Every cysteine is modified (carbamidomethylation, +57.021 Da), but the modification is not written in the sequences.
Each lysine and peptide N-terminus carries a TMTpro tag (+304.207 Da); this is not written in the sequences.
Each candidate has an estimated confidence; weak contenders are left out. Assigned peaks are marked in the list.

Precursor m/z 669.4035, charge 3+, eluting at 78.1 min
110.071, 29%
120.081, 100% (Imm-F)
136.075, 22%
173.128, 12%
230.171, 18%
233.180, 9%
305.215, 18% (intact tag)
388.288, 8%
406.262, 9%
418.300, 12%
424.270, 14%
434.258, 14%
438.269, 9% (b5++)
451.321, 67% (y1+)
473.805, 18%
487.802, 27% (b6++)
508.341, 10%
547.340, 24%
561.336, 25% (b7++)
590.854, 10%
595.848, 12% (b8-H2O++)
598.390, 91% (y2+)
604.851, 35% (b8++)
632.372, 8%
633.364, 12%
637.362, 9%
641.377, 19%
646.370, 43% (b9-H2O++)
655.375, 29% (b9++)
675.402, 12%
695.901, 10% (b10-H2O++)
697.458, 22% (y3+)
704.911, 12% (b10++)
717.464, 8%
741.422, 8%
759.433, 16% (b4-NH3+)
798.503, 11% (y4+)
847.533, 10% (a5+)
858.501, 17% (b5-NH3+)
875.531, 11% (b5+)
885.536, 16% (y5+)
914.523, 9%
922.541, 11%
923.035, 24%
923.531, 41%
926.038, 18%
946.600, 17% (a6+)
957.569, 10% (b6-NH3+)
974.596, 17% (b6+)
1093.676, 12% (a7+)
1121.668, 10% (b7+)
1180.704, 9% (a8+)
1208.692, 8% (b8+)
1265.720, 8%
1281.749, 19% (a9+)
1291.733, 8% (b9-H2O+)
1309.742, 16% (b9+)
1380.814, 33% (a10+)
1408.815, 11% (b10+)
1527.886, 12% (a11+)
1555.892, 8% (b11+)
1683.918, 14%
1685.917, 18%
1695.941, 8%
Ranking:
1. DRVTVVFSTVFK (confidence 99%)
Modified residues: only the fixed ones | Formula: C81[13C]14H154N18[15N]4O24 | Calculated monoisotopic mass: 2005.1857 Da | Bond coverage: 7 of 11 | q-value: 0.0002 | Species: Homo sapiens | Observed mass: 2005.189 Da | Stretches of unproven order: D1-V5

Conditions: This one is from Homo sapiens. Cell lysis in 8 M urea/EPPS, reduction (TCEP), alkylation (iodoacetamide), chloroform-methanol precipitation, Lys-C/trypsin digestion, TMTpro/TMTproD labelling with bridge channel, pooling, Sep-Pak desalting; Orbitrap Exploris 480 / Eclipse LC-MS/MS. Conditions of this sample: material: cells. Proteins were proteolysed with trypsin. Note that fragmentation was by HCD.